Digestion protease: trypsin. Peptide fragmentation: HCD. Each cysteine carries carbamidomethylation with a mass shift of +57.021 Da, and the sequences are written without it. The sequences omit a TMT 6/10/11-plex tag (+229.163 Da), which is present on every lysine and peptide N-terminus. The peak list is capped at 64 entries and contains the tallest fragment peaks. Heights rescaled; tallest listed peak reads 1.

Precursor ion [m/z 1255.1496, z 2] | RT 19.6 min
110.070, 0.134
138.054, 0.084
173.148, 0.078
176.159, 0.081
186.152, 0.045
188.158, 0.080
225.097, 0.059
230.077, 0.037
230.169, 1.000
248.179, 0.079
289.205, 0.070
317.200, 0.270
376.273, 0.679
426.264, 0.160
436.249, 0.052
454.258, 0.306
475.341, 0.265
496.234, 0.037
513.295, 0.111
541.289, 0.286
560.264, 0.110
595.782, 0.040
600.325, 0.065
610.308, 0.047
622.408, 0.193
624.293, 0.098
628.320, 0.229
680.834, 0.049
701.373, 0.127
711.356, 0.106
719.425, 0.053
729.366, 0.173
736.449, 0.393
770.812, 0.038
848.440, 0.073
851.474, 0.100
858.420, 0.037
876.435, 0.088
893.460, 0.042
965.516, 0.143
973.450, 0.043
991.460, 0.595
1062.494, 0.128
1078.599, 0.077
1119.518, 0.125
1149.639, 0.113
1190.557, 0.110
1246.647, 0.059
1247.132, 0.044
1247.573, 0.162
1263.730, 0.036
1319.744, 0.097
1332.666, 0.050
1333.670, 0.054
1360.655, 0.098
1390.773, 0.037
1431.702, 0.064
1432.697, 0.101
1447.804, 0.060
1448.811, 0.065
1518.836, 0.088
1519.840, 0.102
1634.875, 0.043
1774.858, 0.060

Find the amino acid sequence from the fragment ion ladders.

The neutral mass of the precursor (m/z 1255.1496, 2+) is 2508.285 Da.

The y-ion series, read from the C-terminus, with a start of 19.018 (water plus a proton):
y1 376.273: +357.255 = K(+229.16)
y2 475.341: +99.068 = V
y3 622.408: +147.067 = F
y4 736.449: +114.041 = N
y5 851.474: +115.025 = D
y6 965.516: +114.042 = N
y7 1078.599: +113.083 = L/I
y8 1149.639: +71.040 = A
y10 1319.744: +170.105 = a gap (could be A + V, or G + L/I, in either order)
y11 1390.773: +71.029 = A
y12 1447.804: +57.031 = G
y13 1518.836: +71.032 = A
Delta (MH+ - last y): 990.46 = an open gap

b fragments, read from the N-terminus, starting with one proton (1.007):
b1 317.200: +316.193 = S with the terminal +229.16
b2 454.258: +137.058 = H
b3 541.289: +87.031 = S
b4 628.320: +87.031 = S
b5 729.366: +101.046 = T
b6 876.435: +147.069 = F
b7 991.460: +115.025 = D
b8 1062.494: +71.034 = A
b9 1119.518: +57.024 = G
b10 1190.557: +71.039 = A
b11 1247.573: +57.016 = G
b12 1360.655: +113.082 = L/I
b13 1431.702: +71.047 = A

Answer: the peptide is SHSSTFDAGAGIALNDNFVK, with calculated mass 2508.301 Da. Telling L from I takes more than these masses.

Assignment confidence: 0.99
Assigned peaks: 230.169 cleaved tag | 376.273 y1 | 991.460 b7 | 736.449 y4 | 454.258 b2 | 541.289 b3 | 317.200 b1 | 475.341 y2 | 628.320 b4 | 622.408 y3 | 729.366 b5 | 1247.573 b11 | 426.264 a2 | 965.516 y6 | 110.070 immonium H | 1062.494 b8 | 701.373 a5 | 1119.518 b9 | 1149.639 y8 | 513.295 a3 | 1190.557 b10 | 711.356 b5-H2O | 1519.840 y13 13C | 1432.697 b13 13C | 851.474 y5 | 1360.655 b12 | 624.293 b11^2 | 1319.744 y10 | 1518.836 y13 | 876.435 b6 | 1078.599 y7 | 848.440 a6 | 289.205 a1 | 1448.811 y12 13C | 600.325 a4 | 1431.702 b13 | 1447.804 y12 | 225.097 internal HS | 1246.647 precursor-NH3^2 | 1333.670 a12 13C | 719.425 y4-NH3 | 436.249 b2-H2O | 1332.666 a12 | 680.834 b12^2 | 610.308 b4-H2O | 973.450 b7-H2O | 595.782 b10^2 | 1390.773 y11 | 230.077 internal ND | 858.420 b6-H2O